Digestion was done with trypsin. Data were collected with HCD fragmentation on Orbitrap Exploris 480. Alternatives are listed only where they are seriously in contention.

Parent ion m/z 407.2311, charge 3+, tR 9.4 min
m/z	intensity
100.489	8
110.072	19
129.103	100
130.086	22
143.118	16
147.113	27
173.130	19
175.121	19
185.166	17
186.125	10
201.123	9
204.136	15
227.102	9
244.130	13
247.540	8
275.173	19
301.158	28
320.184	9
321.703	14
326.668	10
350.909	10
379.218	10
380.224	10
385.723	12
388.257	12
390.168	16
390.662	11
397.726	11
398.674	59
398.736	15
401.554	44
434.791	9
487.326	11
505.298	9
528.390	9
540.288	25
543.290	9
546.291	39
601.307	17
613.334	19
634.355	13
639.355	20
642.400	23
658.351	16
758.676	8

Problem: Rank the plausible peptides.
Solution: {"KDDKVM(ox)VIAGK": "99%"}

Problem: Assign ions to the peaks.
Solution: {"y1-H2O": 129.103, "y1-NH3": 130.086, "y1": 147.113, "y2-H2O": 186.125, "y2": 204.136, "b2-NH3": 227.102, "b2": 244.130, "y3": 275.173, "y4": 388.257, "precursor-NH3^3": 401.554, "y5": 487.326, "y10^2": 546.291}